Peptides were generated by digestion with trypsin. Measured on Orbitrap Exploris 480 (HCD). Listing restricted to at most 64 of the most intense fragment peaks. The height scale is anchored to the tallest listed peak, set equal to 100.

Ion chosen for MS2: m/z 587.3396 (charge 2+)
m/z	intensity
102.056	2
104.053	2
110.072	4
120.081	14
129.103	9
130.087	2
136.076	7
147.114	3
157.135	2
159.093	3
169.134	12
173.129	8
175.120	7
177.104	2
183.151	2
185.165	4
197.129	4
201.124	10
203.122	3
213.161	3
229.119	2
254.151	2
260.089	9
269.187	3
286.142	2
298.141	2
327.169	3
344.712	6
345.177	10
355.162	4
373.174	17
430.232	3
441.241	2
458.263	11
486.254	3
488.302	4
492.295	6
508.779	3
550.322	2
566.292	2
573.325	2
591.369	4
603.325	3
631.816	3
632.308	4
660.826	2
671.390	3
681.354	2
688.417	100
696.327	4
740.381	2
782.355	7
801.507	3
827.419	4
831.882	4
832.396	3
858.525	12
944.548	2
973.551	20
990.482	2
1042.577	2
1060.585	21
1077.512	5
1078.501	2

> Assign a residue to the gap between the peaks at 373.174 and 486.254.
Subtraction gives 113.080, which matches the residue mass of leucine or isoleucine (L/I) (113.084).

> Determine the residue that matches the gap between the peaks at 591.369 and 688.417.
Taking the difference yields 97.048, in agreement with proline (P), residue mass 97.053.

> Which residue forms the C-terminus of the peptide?
Arginine, symbol R.

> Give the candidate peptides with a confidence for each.
ISDGLPVGLFR
Confidence: confident
Alternative assignments: none found

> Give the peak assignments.
688.42 y6+; 1060.59 y10+; 973.55 y9+; 373.17 b4+; 120.08 imm. F; 169.13 int. PV-CO; 858.53 y8+; 458.26 a5+; 201.12 b2+; 345.18 a4+; 260.09 int. SDG; 173.13 a2+; 175.12 y1+; 344.71 y6++; 492.30 y4+; 591.37 y5+; 197.13 int. PV; 355.16 b4-H2O+; 671.39 y6-NH3+; 801.51 y7+; 486.25 b5+; 286.14 int. DGL; 298.14 b3-H2O+; 1042.58 y10-H2O+; 254.15 int. PVG

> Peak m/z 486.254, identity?
m/z 486.254 is assigned as b5+, that is, the first 5 residues (ISDGL), charge 1+.

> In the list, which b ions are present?
b2, b4 and b5.

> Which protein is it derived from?
AMP-binding protein (DVU_2250, Q729U8, Nitratidesulfovibrio vulgaris), residues 395 to 405.

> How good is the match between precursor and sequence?
From the calculated m/z, 587.3350, an error of +7.9 ppm follows.